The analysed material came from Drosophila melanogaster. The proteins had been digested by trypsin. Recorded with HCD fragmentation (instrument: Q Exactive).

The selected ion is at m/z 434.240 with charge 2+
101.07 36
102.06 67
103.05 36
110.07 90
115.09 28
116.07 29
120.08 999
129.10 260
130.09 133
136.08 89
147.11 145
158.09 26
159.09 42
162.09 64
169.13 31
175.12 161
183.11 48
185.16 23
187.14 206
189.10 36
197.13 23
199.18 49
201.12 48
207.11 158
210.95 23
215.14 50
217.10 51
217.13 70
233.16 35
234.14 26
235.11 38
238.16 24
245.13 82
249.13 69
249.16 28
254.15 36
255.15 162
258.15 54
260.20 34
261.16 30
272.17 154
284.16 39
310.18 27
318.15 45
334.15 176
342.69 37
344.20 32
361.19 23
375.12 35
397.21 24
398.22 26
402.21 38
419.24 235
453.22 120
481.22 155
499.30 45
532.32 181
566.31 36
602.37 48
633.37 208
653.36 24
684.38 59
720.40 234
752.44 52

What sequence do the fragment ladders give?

The neutral mass is 866.465 Da for the 2+ precursor at m/z 434.240.

For the y series, read from the C-terminus and start from water plus a proton (19.018):
y1 175.12: +156.10 = R
y2 272.17: +97.05 = P
y3 419.24: +147.07 = F
y4 532.32: +113.08 = L/I
y5 633.37: +101.05 = T
y6 720.40: +87.03 = S
MH+ minus the last y ion: 147.07 = F

The peptide assignment is FSTLFPR, for which the calculated mass is 866.465 Da. Note that the steps do not separate L from I.

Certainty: high, 99%
Labelled peaks: 175.12 -> y1, 272.17 -> y2, 419.24 -> y3, 532.32 -> y4, 633.37 -> y5, 720.40 -> y6, 235.11 -> b2, 158.09 -> y1-17, 255.15 -> y2-17, 402.21 -> y3-17, 217.10 -> b2-18, 318.15 -> b3-18, 207.11 -> a2, 187.14 -> TL-28 internal, 197.13 -> TL-18 internal, 215.14 -> TL internal, 217.13 -> FP-28 internal, 233.16 -> LF-28 internal, 245.13 -> FP internal, 261.16 -> LF internal, 120.08 -> imm(F)